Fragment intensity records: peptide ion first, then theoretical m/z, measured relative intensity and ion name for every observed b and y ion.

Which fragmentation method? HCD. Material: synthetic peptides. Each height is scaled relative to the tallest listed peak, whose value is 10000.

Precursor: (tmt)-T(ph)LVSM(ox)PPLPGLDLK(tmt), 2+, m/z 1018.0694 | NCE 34
376.276,5200 = y1
411.184,3201 = b1
489.360,6201 = y2
524.268,1100 = b2
589.871,3000 = y9^2
604.387,1400 = y3
623.337,3601 = b3
717.471,600 = y4
857.404,1200 = b5
871.545,8999 = y6
984.629,900 = y7
1081.682,1400 = y8
1178.735,10000 = y9
1412.802,1000 = y11

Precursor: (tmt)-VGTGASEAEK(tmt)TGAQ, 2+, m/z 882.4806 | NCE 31
147.076,200 = y1
218.114,100 = y2
329.239,4199 = b1
376.183,200 = y4
386.260,1200 = b2
487.308,1400 = b3
544.329,800 = b4
615.366,1300 = b5
694.893,3999 = b10^2
702.398,600 = b6
718.365,200 = y13^2
733.441,2000 = y5
745.417,3501 = b11^2
773.927,3201 = b12^2
809.446,10000 = b13^2
831.441,1801 = b7
862.483,1000 = y6
902.478,700 = b8
933.520,1899 = y7
1031.521,1300 = b9
1062.563,400 = y8
1149.595,1100 = y9
1220.632,400 = y10
1277.653,1000 = y11
1378.701,500 = y12
1388.779,200 = b10
1435.723,2500 = y13

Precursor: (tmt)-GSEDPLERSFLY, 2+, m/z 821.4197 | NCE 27
287.192,100 = b1
295.165,100 = y2
374.224,100 = b2
503.266,500 = b3
557.291,600 = b8^2
600.807,300 = b9^2
618.293,10000 = b4
674.341,800 = b10^2
685.367,700 = y5
730.883,2200 = b11^2
814.409,100 = y6
828.430,400 = b6
957.473,600 = b7
1024.546,9102 = y8
1139.573,400 = y9
1268.616,100 = y10
1355.648,100 = y11

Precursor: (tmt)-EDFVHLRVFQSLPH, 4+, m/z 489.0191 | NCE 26
156.077,6001 = y1
253.130,6001 = y2
411.900,10000 = y10^3
429.221,2000 = b5^2
474.240,7998 = b2
493.945,6001 = y12^3
500.944,3999 = b10^3
529.954,6001 = b11^3
548.817,6001 = y9^2
617.346,10000 = y10^2
621.308,7998 = b3
720.377,3999 = b4
794.428,2000 = b11^2
850.970,2000 = b12^2

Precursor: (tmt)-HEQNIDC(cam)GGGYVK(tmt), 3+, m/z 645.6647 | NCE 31
238.176,100 = y2^2
248.639,200 = b2^2
312.669,2300 = b3^2
319.707,200 = y3^2
367.229,1700 = b1
369.690,9902 = b4^2
376.276,9302 = y1
426.232,2500 = b5^2
475.344,10000 = y2
483.746,5098 = b6^2
485.255,500 = y7^2
496.272,2300 = b2
563.761,900 = b7^2
592.272,600 = b8^2
620.783,1100 = b9^2
624.330,3899 = b3
638.407,3201 = y3
649.293,1500 = b10^2
695.429,3501 = y4
720.361,100 = y11^2
738.373,5098 = b4
752.450,3999 = y5
809.472,5698 = y6
851.457,2300 = b5
966.484,3999 = b6
969.503,2700 = y7
1084.529,3000 = y8
1126.515,300 = b7
1183.536,200 = b8
1197.614,100 = y9
1240.558,200 = b9
1297.579,600 = b10

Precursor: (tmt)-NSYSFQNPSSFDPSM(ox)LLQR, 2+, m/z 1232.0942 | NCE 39
175.119,5000 = y1
303.178,1666 = y2
344.213,7222 = b1
416.262,1111 = y3
431.245,7778 = b2
529.346,2222 = y4
594.308,7778 = b3
681.341,10000 = b4
828.409,5557 = b5
860.466,6665 = y7
956.468,8335 = b6
1070.510,9443 = b7
1254.595,555 = b9
1603.723,2222 = b12

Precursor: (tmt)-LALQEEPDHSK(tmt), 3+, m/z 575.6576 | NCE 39
300.687,5498 = y3^2
343.254,2200 = b1
358.200,1300 = y4^2
376.276,4500 = y1
406.727,3799 = y5^2
414.291,5498 = b2
463.308,10000 = y2
471.248,200 = y6^2
527.375,6299 = b3
535.769,200 = y7^2
600.367,4299 = y3
631.833,400 = b9^2
655.434,5098 = b4
656.341,300 = y9^2
691.859,200 = y10^2
715.394,1700 = y4
784.477,5200 = b5
812.446,3201 = y5
913.519,3000 = b6
941.489,200 = y6
1070.532,200 = y7
1125.599,1000 = b8

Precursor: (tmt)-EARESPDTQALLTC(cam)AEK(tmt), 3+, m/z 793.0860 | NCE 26
376.276,1666 = y1
505.318,1666 = y2
507.756,6665 = b7^2
576.355,3333 = y3
622.309,1666 = b9^2
657.828,6665 = b10^2
714.370,10000 = b11^2
736.386,5000 = y4
770.912,10000 = b12^2
821.436,3333 = b13^2
837.434,6665 = y5
950.518,3333 = y6
1363.745,1666 = y10

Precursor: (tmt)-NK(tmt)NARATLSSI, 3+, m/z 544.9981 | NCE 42
132.102,10000 = y1
219.134,8599 = y2
306.166,526 = y3
344.213,2280 = b1
351.239,1930 = b2^2
408.261,4211 = b3^2
443.779,3508 = b4^2
520.298,702 = y5
521.830,1578 = b5^2
557.348,702 = b6^2
607.872,5439 = b7^2
645.391,1228 = y10^2
664.414,2632 = b8^2
707.930,3508 = b9^2
751.446,877 = b10^2
818.473,877 = y8
932.516,1404 = y9